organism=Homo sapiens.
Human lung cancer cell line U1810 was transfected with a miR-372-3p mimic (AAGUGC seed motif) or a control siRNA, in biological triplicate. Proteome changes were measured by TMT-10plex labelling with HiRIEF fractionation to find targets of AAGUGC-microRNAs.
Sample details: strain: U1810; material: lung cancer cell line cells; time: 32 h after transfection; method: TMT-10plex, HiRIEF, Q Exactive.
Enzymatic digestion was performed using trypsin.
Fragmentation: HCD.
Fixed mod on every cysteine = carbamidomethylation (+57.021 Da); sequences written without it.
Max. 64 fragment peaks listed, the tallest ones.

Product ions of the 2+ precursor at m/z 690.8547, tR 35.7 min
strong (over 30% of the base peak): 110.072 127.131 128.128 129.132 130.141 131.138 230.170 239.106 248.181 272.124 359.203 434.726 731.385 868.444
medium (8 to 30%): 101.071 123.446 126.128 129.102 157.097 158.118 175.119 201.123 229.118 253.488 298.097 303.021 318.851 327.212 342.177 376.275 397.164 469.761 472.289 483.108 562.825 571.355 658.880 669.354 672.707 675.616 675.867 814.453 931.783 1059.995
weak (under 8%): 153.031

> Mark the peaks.
y1 at 175.12 | y3 at 359.20 | y4 at 472.29 | y5 at 571.36 | y6 at 731.39 | y7 at 868.44 | y7++ at 434.73 | b1 at 157.10 | b2 at 272.12 | y3-NH3 at 342.18 | b6-NH3++ at 397.16 | a1 at 129.10 | Imm-Q at 101.07 | Imm-H at 110.07

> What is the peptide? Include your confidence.
(carb)-LDLQHCVLPSR (prob. 0.99)

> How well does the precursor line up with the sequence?
The calculated m/z is 690.8563, so the error is -2.3 ppm.

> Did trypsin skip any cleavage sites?
The peptide contains none.

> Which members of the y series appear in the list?
y1, y3, y4, y5, y6 and y7.